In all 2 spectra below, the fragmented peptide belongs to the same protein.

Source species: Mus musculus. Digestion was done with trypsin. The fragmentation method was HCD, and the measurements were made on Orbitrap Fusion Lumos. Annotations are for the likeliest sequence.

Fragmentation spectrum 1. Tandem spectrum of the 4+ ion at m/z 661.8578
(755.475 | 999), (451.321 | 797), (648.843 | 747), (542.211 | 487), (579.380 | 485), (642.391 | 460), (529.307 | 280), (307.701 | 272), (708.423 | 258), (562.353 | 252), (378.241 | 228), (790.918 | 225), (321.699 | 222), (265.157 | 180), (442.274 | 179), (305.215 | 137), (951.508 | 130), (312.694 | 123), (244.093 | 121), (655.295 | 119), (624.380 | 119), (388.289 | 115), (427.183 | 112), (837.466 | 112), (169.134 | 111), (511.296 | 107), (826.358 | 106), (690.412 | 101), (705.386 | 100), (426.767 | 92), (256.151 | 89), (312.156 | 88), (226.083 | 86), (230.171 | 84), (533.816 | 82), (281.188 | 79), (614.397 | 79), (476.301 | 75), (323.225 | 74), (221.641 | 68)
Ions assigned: {"b4": 755.475, "y1": 451.321, "b9++": 648.843, "int PVDDD": 542.211, "y2": 579.380, "b3": 642.391, "b2": 529.307, "y3": 708.423, "y2-NH3": 562.353, "b4++": 378.241, "b12++": 790.918, "b3++": 321.699, "b2++": 265.157, "b1": 442.274, "intact tag": 305.215, "y5": 951.508, "b3-H2O++": 312.694, "int NE": 244.093, "int PVDDDI": 655.295, "b3-H2O": 624.380, "int PVDD": 427.183, "y4": 837.466, "b2-H2O": 511.296, "y3-H2O": 690.412, "b10++": 705.386, "b5++": 426.767, "b2-H2O++": 256.151, "int PVD": 312.156, "int NE-H2O": 226.083, "b7++": 533.816, "a3": 614.397, "b6++": 476.301, "b1++": 221.641}
Call: (+304.21)-HSILPVDDDINGLNEEQK(+304.21)
Confidence in the match: 99%
Other candidates: none in contention

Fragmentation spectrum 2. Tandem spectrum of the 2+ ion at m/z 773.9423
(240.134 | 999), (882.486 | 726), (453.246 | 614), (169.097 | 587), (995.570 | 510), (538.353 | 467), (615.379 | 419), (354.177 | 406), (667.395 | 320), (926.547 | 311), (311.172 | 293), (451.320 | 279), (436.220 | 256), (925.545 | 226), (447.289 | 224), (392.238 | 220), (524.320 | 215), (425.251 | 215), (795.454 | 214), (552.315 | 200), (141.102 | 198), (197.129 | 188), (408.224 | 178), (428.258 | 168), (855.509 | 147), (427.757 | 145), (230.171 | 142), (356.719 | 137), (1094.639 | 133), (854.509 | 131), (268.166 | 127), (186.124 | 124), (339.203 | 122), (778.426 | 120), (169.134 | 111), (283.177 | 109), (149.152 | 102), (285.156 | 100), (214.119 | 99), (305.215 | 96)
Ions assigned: {"int PAA": 240.134, "y5": 882.486, "b5": 453.246, "int PA": 169.097, "y6": 995.570, "y2": 538.353, "int PAAN": 354.177, "y3": 667.395, "y1": 451.320, "b5-NH3": 436.220, "a6": 524.320, "a5": 425.251, "y4": 795.454, "b6": 552.315, "int PA-CO": 141.102, "b2": 197.129, "y7": 1094.639, "b3": 268.166, "int NV-CO": 186.124, "b4": 339.203, "y4-NH3": 778.426, "a2": 169.134, "int ANV": 285.156, "int NV": 214.119, "intact tag": 305.215}
Call: VPAANVLSQESK(+304.21)
Confidence in the match: 99%
Other candidates: none in contention

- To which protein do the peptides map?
  Isovaleryl-CoA dehydrogenase, mitochondrial (Ivd, Q9JHI5).

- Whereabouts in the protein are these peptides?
  HSILPVDDDINGLNEEQK (31-48), VPAANVLSQESK (261-272).

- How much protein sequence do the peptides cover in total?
  7%, that is 30 of 424 residues.